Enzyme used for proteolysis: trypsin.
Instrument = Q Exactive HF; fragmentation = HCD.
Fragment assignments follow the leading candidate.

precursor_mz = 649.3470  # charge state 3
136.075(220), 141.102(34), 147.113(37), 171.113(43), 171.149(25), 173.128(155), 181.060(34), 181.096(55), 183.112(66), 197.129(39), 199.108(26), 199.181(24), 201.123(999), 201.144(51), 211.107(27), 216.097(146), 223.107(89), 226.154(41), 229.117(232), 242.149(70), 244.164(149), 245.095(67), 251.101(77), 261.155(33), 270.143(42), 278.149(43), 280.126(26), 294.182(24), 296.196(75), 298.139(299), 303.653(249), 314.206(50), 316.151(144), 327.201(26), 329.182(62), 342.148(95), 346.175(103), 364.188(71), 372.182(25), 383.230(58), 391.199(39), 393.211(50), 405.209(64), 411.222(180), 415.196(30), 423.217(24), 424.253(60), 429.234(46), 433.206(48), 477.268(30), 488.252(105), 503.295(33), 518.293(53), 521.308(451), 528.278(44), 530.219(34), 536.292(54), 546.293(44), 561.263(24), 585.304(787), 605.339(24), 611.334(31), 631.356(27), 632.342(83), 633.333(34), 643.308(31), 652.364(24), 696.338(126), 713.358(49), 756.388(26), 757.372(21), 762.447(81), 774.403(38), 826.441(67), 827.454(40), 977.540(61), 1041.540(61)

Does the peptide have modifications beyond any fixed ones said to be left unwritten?
Yes, this peptide has oxidation on M15.

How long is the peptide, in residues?
Length: 17 residues.

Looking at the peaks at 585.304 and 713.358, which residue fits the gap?
Observed 128.054, residue mass 128.059, matched to glutamine (Q).

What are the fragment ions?
147.113 -> y1 | 244.164 -> y2 | 391.199 -> y3 | 488.252 -> y4 | 585.304 -> y5 | 713.358 -> y6 | 826.441 -> y7 | 1041.540 -> y9 | 229.117 -> b2 | 316.151 -> b3 | 429.234 -> b4 | 226.154 -> y2-18 | 327.201 -> y3-64 | 424.253 -> y4-64 | 521.308 -> y5-64 | 696.338 -> y6-17 | 762.447 -> y7-64 | 405.209 -> y7-17(2+) | 977.540 -> y9-64 | 211.107 -> b2-18 | 298.139 -> b3-18 | 411.222 -> b4-18 | 611.334 -> b6-18 | 774.403 -> b7-18 | 201.123 -> a2 | 216.097 -> internal-SQ | 223.107 -> internal-SY-28 | 242.149 -> internal-QL | 245.095 -> internal-PM[Oxidation] | 251.101 -> internal-SY | 296.196 -> internal-LSI-18 | 314.206 -> internal-LSI | 329.182 -> internal-LSQ | 342.148 -> internal-PPM[Oxidation] | 346.175 -> internal-LSY-18 | 364.188 -> internal-LSY | 477.268 -> internal-ILSY | 136.075 -> immonium Y

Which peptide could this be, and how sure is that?
DLSILSYLSQLQPPM[Oxidation]PK
Match confidence: high, 99%

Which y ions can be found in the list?
y1, y2, y3, y4, y5, y6, y7 and y9.

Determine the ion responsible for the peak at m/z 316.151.
The m/z 316.151 peak is b3, meaning the first 3 residues (DLS), charge 1+.

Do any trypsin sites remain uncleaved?
No, none.

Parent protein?
Polynucleotide 5'-hydroxyl-kinase NOL9 (NOL9, Q5SY16, Homo sapiens), residues 521 to 537.